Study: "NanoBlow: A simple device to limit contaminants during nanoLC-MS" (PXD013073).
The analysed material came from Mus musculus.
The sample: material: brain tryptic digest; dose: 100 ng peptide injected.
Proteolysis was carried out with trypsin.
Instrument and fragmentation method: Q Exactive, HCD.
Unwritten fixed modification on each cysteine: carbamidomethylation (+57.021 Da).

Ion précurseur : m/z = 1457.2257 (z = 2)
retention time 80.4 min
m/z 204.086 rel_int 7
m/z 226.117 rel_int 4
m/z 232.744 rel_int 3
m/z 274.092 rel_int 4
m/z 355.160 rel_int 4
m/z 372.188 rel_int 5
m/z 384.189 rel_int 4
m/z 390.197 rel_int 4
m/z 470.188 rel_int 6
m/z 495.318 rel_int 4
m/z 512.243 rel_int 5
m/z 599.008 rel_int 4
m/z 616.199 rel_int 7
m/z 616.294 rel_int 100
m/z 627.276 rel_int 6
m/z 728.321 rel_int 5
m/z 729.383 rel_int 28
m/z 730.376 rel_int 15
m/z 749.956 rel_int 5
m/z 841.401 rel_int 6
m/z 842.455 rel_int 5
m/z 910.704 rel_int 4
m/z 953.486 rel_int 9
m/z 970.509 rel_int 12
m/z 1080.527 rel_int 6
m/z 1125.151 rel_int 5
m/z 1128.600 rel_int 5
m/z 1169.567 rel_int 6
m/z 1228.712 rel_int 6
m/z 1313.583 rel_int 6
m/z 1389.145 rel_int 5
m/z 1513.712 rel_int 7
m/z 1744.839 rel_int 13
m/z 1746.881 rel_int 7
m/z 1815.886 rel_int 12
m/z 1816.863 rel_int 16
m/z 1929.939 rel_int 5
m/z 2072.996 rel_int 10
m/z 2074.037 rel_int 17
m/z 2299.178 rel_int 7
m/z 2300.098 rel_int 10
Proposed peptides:
- SPQAQDTLGSLAGGQTGCTIQLLPEQDK - 0.90
PTMs: only the fixed ones; Elemental formula: C121H201N35O46S; Share of listed intensity explained: 63%; Bonds covered: 12 of 27; Protein match: Microtubule-associated protein 1A (Map1a, Q9QYR6); Location: 1062-1089; Observed mass: 2912.437 Da; Residues whose order the peaks leave open: S1-A4, G9-L11, G13-I20, P24-E25, Q26-K28
Assigned peaks:
m/z 390.20: y_3
m/z 616.29: y_5
m/z 729.38: y_6
m/z 842.46: y_7
m/z 970.51: y_8
m/z 1744.84: y_16
m/z 1815.89: y_17
m/z 2073.00: y_20
m/z 384.19: b_4
m/z 512.24: b_5
m/z 627.28: b_6
m/z 728.32: b_7
m/z 841.40: b_8
m/z 1169.57: b_12
m/z 372.19: y_3-H2O
m/z 953.49: y_8-NH3
m/z 1080.53: b_11-H2O
m/z 226.12: internal-PQ
m/z 355.16: internal-PEQ
m/z 470.19: internal-PEQD